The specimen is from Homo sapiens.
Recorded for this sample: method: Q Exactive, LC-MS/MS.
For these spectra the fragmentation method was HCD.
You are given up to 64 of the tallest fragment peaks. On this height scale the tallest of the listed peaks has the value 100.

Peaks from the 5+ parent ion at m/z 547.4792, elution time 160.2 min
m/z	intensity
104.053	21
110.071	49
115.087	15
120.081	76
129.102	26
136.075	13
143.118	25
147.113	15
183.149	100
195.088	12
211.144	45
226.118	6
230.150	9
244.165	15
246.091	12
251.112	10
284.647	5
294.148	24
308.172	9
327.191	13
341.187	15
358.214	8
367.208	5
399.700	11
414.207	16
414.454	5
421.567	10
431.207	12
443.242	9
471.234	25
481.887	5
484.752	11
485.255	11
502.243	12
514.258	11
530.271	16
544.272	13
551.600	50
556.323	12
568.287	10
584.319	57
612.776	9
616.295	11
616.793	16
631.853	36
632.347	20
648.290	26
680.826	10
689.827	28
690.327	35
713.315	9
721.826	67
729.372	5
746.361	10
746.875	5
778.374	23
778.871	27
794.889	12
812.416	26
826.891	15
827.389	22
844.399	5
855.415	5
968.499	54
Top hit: IYHGIPMVGIPLFADQHDNIAHM[Oxidation]K
Confidence: very strong, 99%
Formula: C124H189N33O33S2
Monoisotopic mass: 2732.3567 Da
Explained intensity: 78%
Cleavages seen: 18 of 23
Precursor neutral mass: 2732.360 Da
Fragment assignments:
- y1 +K, 147.113
- y2 +M[Oxidation], 294.148
- y3 +H, 431.207
- y4 +A, 502.243
- y5^2 +I, 308.172
- y6 +N, 729.372
- y7 +D, 844.399
- y10^2 +DQH, 612.776
- y11^2 +A, 648.290
- y12^2 +F, 721.826
- y13^2 +L, 778.374
- y14^2 +P, 826.891
- y14^3, 551.600
- b3 +IYH, 414.207
- b4 +G, 471.234
- b5 +I, 584.319
- b6^2 +P, 341.187
- b7 +M, 812.416
- b9 +VG, 968.499
- b9^2, 484.752
- y1-18, 129.102
- y2-64, 230.150
- y3-64, 367.208
- y11-64^2, 616.295
- y12-64^2, 689.827
- y12-17^2, 713.315
- a4, 443.242
- a5, 556.323
- internal IP-28, 183.149
- internal HG, 195.088
- internal IP, 211.144
- internal PLF, 358.214
- imm(M), 104.053
- imm(H), 110.071
- imm(F), 120.081
- imm(Y), 136.075
- b9^2 13C, 485.255
- y11-64^2 13C, 616.793
- y12-64^2 13C, 690.327
- y13^2 13C, 778.871
- y14^2 13C, 827.389